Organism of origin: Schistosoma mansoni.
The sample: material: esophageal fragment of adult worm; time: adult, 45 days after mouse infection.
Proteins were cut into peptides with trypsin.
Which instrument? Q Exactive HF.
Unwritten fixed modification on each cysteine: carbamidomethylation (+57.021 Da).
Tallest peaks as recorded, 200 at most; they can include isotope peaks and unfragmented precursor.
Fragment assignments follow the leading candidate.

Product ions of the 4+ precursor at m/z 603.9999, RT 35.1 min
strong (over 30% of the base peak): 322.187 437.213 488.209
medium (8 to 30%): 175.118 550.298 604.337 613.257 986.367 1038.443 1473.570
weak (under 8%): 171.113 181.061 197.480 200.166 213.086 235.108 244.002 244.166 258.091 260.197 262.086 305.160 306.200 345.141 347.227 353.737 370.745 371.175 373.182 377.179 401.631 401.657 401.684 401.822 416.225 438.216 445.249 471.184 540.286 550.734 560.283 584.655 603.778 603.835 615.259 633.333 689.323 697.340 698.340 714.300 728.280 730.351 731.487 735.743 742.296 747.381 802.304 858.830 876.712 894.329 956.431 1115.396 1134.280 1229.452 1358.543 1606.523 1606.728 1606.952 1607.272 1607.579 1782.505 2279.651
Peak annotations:
- y1, 175.118
- y2, 322.187
- y3, 437.213
- y4, 550.298
- b3, 373.182
- b4, 488.209
- b6, 714.300
- b9^2, 550.734
- b10^2, 615.259
- b11, 1358.543
- b12, 1473.570
- b14^2, 858.830
- y2-NH3, 305.160
- y5-CH4SO, 633.333
- y6-CH4SO, 747.381
- b4-NH3, 471.184
- b12-H2O^2, 728.280
- internal DP, 213.086
- internal NM[+15.9949], 262.086
- internal PERDD, 613.257
- internal PERDDE, 742.296
- y3 13C, 438.216
Candidate: RSEDPERDDEEDENM[+15.9949]IDFR - near certain
PTMs: oxidation on M15
Chemical formula: C95H145N29O43S
Bonds covered: 12 of 18
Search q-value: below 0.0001
Residues whose order the peaks leave open: R1-E3, P5-E6, R7-D9, E13-N14